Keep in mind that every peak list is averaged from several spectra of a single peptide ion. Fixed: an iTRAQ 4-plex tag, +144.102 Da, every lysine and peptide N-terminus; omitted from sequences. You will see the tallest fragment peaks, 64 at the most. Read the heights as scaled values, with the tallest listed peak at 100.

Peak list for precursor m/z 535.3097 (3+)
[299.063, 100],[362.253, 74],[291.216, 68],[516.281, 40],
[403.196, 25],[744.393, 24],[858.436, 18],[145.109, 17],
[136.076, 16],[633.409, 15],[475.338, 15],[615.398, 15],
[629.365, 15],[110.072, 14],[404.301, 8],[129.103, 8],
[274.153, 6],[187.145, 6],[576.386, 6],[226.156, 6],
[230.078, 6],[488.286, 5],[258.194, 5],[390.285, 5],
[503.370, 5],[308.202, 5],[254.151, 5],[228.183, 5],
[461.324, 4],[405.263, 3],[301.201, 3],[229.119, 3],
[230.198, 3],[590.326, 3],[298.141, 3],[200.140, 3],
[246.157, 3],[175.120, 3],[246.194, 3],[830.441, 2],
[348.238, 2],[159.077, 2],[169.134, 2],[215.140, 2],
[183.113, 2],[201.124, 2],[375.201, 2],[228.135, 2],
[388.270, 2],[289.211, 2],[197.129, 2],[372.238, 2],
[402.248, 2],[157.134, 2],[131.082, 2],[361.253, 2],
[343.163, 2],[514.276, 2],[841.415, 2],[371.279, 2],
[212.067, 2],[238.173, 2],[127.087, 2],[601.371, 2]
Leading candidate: EEIIDNLGTIAK
How sure: firm, 99%
PTMs: only the fixed ones
Calculated monoisotopic mass: 1602.9072 Da
Intensity explained: 64%
Residues whose order the peaks leave open: none
Fragment ions: y1 +K = 291.22, y2 +A = 362.25, y3 +I = 475.34, y3++ = 238.17, y4 +T = 576.39, y5 +G = 633.41, y8++ +DNL = 488.29, y10++ +II = 601.37, b1 +E = 274.15, b2 +E = 403.20, b3 +I = 516.28, b4 +I = 629.37, b5 +D = 744.39, b6 +N = 858.44, y5-H2O = 615.40, y5-H2O++ = 308.20, b6-NH3 = 841.42, a1 = 246.16, a2 = 375.20, a6 = 830.44, GT-CO internal = 131.08, GT internal = 159.08, TI-CO internal = 187.15, TI-H2O internal = 197.13, NL-CO internal = 200.14, ID-CO internal = 201.12, TI internal = 215.14, NL internal = 228.14, ID internal = 229.12, DN internal = 230.08, IDN internal = 343.16, whole tag = 145.11

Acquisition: The sample material stems from Plasmodium falciparum. MS/MS fragmentation: HCD.